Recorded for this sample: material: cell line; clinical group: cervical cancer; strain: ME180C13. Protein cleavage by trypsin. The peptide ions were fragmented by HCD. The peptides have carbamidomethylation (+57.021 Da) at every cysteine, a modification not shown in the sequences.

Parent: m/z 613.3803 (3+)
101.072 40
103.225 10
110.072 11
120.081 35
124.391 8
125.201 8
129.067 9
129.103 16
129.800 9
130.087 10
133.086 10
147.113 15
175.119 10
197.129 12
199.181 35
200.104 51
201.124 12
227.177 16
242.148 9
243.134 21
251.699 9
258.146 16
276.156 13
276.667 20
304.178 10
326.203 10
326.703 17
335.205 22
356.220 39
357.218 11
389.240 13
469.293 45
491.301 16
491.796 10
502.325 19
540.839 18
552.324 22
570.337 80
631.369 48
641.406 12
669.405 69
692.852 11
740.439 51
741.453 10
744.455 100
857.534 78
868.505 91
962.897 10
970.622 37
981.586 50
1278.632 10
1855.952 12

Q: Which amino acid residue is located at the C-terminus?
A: Lysine [K].

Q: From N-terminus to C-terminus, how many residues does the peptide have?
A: Peptide length = 16 residues.

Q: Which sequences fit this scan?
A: RALQTVAQLILELIEK (firm)

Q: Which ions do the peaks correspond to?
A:
- 147.113: y1
- 276.156: y2
- 389.240: y3
- 502.325: y4
- 631.369: y5
- 744.455: y6
- 857.534: y7
- 970.622: y8
- 469.293: b4
- 570.337: b5
- 669.405: b6
- 335.205: b6^2
- 740.439: b7
- 868.505: b8
- 981.586: b9
- 491.301: b9^2
- 129.103: y1-H2O
- 130.087: y1-NH3
- 258.146: y2-H2O
- 540.839: y9-H2O^2
- 552.324: b5-H2O
- 276.667: b5-H2O^2
- 326.203: b6-H2O^2
- 199.181: int(LI-CO)
- 200.104: int(AQ)
- 201.124: int(TV)
- 227.177: int(LI)
- 243.134: int(LE)
- 356.220: int(ILE)
- 101.072: imm(Q)

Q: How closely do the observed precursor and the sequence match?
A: Theoretical m/z = 613.3752, thus error = +8.4 ppm.

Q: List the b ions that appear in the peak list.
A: b4, b5, b6, b7, b8 and b9.

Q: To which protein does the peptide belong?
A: Epiplakin (EPPK1, P58107), residues 2149 to 2164.